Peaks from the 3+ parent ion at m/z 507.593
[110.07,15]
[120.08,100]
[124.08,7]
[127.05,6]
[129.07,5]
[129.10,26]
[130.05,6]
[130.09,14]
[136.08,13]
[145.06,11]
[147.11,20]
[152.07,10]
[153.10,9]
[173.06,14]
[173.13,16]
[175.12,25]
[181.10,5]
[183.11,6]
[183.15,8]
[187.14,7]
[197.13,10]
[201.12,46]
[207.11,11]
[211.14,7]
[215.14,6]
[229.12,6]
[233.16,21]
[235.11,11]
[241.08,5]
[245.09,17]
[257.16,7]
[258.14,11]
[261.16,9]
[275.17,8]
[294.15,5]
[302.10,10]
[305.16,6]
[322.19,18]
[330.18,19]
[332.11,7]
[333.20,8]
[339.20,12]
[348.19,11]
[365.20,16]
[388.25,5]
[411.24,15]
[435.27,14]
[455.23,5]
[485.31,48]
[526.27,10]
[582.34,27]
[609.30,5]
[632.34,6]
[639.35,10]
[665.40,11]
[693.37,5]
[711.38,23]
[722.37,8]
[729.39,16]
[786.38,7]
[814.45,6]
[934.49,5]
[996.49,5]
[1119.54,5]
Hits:
#1 ISFITDDPM[+15.9949]PLQK [99%]
Formula: C68H109N15O22S | Matched intensity: 63% | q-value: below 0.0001 | Source protein: Myotubularin-related protein 10 (Mtmr10, Q7TPM9) | Species: Mus musculus
Ion assignments: 120.08 imm F, 485.31 y4, 201.12 b2, 129.10 y1-H2O, 233.16 FI-CO internal, 147.11 y1, 330.18 b3-H2O, 245.09 PM[+15.9949] internal, 729.39 y6, 173.13 a2, 365.20 y6++, 130.09 y1-NH3, 339.20 PLQ internal, 665.40 y6-CH4SO, 207.11 SF-CO internal, 258.14 y2-NH3, 348.19 b3, 235.11 SF internal, 197.13 IT-H2O internal, 261.16 FI internal, 183.15 PL-CO internal, 275.17 y2, 333.20 y6-CH4SO++, 187.14 IT-CO internal, 257.16 y2-H2O, 211.14 PL internal, 332.11 TDD internal, 215.14 IT internal, 183.11 b2-H2O, 632.34 y5, 388.25 y3, 455.23 PM[+15.9949]PL internal, 996.49 y9-CH4SO

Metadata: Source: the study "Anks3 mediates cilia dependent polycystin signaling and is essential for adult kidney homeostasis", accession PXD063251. Species of origin: Mus musculus. Recorded for this sample: strain: Pkd1 flox/flox; Pax8rtTA; TetOCre; material: primary kidney cell culture; extract: anti-Anks3 immunoprecipitate, 75 kDa gel band. Protease for the digest: trypsin. Measured on Q Exactive Plus.